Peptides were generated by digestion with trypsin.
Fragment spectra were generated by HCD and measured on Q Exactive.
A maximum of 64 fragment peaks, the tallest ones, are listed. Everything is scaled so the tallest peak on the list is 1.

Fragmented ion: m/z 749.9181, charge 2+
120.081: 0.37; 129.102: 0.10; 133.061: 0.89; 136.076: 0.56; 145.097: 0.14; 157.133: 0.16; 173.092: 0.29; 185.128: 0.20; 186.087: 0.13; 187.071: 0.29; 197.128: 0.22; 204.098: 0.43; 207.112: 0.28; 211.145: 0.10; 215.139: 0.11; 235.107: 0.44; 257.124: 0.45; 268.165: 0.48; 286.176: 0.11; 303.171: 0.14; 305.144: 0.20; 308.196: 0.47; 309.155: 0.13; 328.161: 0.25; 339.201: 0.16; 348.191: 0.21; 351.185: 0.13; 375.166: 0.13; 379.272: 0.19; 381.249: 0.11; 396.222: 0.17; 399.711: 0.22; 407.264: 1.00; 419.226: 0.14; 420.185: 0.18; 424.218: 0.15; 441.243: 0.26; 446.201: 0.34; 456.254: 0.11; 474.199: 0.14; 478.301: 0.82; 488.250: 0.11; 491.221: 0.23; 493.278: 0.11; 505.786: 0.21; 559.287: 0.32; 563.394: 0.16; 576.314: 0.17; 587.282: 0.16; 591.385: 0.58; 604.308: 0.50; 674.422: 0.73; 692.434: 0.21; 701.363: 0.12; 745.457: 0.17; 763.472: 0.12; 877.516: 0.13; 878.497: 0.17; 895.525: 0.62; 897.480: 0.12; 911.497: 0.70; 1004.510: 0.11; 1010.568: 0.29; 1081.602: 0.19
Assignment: YAGQALPPLVALTAN
Conf.: 99%
Mods: none
Matched intensity: 63%
Bonds covered: 11 of 14
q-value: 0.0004
Precursor neutral mass: 1497.822 Da
Residues the ladder does not order: Y1-A2, G3-Q4, P8-L9
Peaks accounted for:
133.061 y_1
136.076 imm Y
186.087 y_2-18
187.071 y_2-17
204.098 y_2
207.112 a_2
235.107 b_2
257.124 int(AGQ)
268.165 int(ALT-18)
286.176 int(ALT)
305.144 y_3
308.196 int(LPP)
328.161 int(AGQA)
381.249 int(PLVA)
407.264 int(PPLV)
420.185 b_4
474.199 b_5-17
478.301 int(PPLVA)
491.221 b_5
576.314 a_6
587.282 b_6-17
591.385 int(PPLVAL)
604.308 b_6
701.363 b_7
877.516 y_9-18
878.497 y_9-17
895.525 y_9
911.497 b_9
1010.568 b_10
1081.602 b_11